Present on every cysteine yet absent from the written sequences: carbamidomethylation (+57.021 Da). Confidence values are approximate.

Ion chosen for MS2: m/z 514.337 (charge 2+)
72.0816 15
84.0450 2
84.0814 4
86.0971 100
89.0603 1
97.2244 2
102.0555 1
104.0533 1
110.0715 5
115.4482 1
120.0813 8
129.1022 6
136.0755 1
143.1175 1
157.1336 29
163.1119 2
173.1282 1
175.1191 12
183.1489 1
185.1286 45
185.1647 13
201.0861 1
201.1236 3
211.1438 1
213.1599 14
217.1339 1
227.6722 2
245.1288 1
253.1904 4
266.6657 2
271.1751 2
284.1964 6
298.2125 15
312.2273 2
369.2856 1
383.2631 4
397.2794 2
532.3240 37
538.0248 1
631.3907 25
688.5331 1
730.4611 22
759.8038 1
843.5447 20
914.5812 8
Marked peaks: 175.1191 y1; 532.3240 y4; 266.6657 y4 2+; 631.3907 y5; 730.4611 y6; 843.5447 y7; 914.5812 y8; 185.1286 b2; 298.2125 b3; 397.2794 b4; 271.1751 y2-NH3; 157.1336 a2; 369.2856 a4; 185.1647 int. LV-CO; 213.1599 int. LV; 217.1339 int. PF-CO; 245.1288 int. PF; 284.1964 int. ALV; 312.2273 int. LVV; 383.2631 int. ALVV; 72.0816 imm. V; 86.0971 imm. L/I; 120.0813 imm. F
Proposed peptides:
- IALVVPFIR - 99%
Mods: none | Calculated mass: 1026.6590 Da | Cleavages seen: 6 of 8 | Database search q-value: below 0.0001 | Protein's organism: Myxococcus xanthus | Order not fixed by the main ion series: P6-I8

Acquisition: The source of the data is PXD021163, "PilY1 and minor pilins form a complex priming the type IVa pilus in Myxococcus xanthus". Species: Myxococcus xanthus DK 1622. Conditions of this sample: strain: DK1622 derivative. Digestion protease: trypsin. Which instrument? Q Exactive.